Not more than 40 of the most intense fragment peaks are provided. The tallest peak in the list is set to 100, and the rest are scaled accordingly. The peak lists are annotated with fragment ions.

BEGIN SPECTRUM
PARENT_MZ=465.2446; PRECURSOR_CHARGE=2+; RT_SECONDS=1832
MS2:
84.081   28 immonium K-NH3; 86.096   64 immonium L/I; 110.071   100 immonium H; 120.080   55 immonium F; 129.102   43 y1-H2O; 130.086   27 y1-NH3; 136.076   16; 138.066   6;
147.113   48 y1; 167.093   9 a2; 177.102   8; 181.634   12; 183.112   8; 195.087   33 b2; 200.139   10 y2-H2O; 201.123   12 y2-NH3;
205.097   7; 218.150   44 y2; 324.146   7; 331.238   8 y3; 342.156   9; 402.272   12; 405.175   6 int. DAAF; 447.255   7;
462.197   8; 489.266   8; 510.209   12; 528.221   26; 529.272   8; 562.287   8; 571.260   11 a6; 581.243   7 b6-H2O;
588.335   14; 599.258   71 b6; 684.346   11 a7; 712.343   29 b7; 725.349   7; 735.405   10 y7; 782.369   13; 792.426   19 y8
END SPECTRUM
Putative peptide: HGDAAFLAK
Estimated confidence: strong, 95%
Not ruled out: HGDAFALAK, very weak, 5%
Molecular formula: C42H64N12O12
Calculated monoisotopic mass: 928.4767 Da
Precursor error: -2.2 ppm
Explained intensity: 77%
Bond coverage: 5 of 8
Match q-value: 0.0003
Measured neutral mass: 928.475 Da
Order not shown by the fragments: D3-F6

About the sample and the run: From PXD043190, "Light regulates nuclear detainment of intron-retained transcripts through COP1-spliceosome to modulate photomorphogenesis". The origin of the sample is Arabidopsis thaliana. Conditions of this sample: genotype: DCS2 overexpression (YFP tag); treatment: immunoprecipitation bait DCS2 (YFP tag). Digestion was done with trypsin. The measurements used Orbitrap Fusion as the mass spectrometer and HCD for fragmentation.